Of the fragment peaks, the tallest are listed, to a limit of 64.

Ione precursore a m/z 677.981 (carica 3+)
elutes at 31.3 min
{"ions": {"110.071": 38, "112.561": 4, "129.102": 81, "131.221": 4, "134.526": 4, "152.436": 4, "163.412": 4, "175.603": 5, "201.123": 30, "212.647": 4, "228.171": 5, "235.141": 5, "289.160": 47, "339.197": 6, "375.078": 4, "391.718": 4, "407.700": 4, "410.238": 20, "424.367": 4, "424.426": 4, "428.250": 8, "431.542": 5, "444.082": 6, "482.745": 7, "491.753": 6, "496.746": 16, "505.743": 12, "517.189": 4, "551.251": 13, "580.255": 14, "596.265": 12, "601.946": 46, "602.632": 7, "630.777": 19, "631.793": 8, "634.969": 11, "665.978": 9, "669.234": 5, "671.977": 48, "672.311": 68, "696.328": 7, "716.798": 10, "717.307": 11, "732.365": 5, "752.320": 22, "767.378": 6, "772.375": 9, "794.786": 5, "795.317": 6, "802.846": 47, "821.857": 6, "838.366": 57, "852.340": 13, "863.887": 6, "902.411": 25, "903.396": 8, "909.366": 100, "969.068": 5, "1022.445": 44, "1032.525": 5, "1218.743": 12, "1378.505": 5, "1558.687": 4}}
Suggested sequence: EVKATAGDTHLGGEDFDNR (almost certain, 99%)
Chemical formula: C84H130N26O33
Calculated mass: 2030.9294 Da
Backbone bonds with an ion: 13 of 18
Precursor neutral mass: 2030.921 Da
Matched peaks: imm(H) (110.071) | a2 (201.123) | internal-VK (228.171) | y2 (289.160) | b3-H2O (339.197) | b4-H2O (410.238) | b4 (428.250) | b10-H2O²⁺ (496.746) | b10²⁺ (505.743) | y4 (551.251) | y10²⁺ (580.255) | y17³⁺ (601.946) | y11²⁺ (630.777) | precursor-H2O³⁺ (671.977) | precursor-NH3³⁺ (672.311) | y13²⁺ (716.798) | y14²⁺ (752.320) | b8 (772.375) | y6 (795.317) | y15²⁺ (802.846) | y16²⁺ (838.366) | y7 (852.340) | b17-NH3²⁺ (863.887) | y17²⁺ (902.411) | y8 (909.366) | y9 (1022.445)

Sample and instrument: The biological source of the sample is Homo sapiens. Method used for fragmentation: HCD.